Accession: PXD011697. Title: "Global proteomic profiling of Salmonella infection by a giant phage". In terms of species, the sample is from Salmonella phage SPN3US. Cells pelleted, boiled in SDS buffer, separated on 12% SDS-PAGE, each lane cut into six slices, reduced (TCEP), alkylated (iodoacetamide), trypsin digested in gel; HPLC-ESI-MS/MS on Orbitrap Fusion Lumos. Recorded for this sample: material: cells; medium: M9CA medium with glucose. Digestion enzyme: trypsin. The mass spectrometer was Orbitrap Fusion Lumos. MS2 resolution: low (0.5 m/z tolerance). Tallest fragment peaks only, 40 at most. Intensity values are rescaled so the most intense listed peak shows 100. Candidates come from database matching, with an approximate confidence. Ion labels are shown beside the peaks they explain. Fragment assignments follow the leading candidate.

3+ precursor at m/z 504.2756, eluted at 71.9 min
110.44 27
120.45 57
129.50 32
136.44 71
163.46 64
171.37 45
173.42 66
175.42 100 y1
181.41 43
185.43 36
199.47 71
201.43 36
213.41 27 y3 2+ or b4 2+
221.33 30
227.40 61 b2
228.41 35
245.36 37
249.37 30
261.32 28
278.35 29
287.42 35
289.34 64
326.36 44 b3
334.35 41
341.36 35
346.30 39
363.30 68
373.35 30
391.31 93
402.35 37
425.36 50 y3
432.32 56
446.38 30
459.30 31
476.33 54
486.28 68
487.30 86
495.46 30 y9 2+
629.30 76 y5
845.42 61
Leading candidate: LIVVPTAGMGFYSR
Match probability: 0.99
Formula: C70H111N17O18S; Calculated monoisotopic mass: 1509.8014 Da; Mass error: +2.4 ppm; Intensity explained: 20%; Neutral mass: 1509.805 Da